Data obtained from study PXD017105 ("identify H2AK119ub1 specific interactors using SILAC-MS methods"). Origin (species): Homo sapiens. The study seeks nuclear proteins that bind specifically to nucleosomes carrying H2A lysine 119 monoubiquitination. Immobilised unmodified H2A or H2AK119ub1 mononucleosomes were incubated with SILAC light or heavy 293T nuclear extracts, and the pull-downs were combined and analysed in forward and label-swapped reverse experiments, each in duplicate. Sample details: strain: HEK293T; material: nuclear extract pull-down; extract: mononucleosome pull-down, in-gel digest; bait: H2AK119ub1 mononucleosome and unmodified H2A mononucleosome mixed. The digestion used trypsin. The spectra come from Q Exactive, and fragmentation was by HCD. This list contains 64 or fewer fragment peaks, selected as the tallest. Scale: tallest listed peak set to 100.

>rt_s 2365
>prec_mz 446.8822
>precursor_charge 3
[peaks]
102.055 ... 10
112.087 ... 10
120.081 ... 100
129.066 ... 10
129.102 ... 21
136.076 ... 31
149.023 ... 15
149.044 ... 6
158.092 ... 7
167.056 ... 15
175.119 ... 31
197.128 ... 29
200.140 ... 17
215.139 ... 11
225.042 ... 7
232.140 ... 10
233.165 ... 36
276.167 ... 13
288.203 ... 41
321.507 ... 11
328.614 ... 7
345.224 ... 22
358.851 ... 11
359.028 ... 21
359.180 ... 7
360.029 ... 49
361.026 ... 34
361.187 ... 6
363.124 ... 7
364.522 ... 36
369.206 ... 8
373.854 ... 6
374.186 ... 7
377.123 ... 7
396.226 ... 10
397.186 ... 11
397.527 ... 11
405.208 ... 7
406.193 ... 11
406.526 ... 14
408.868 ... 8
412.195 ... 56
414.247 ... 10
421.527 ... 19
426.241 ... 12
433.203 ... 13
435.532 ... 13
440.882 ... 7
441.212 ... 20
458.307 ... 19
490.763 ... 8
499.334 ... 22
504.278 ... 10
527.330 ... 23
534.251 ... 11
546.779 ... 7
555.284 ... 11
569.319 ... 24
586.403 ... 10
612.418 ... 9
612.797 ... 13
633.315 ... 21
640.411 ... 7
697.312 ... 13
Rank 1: NDEELNKLLGR plus a calcium ion in place of two protons (+37.947 Da), site not determined
Confidence in the match: 0.75
Measured neutral mass: 1337.625 Da
Fragment annotation: 175.119 is y1; 345.224 is y3; 458.307 is y4; 612.797 is y10²⁺; 555.284 is y9²⁺; 112.087 is imm(R-NH3); 586.403 is y5; 102.055 is imm(E); 232.140 is y2; 490.763 is y8²⁺; 408.868 is y10³⁺; 158.092 is y1-NH3; 440.882 is parent-H2O³⁺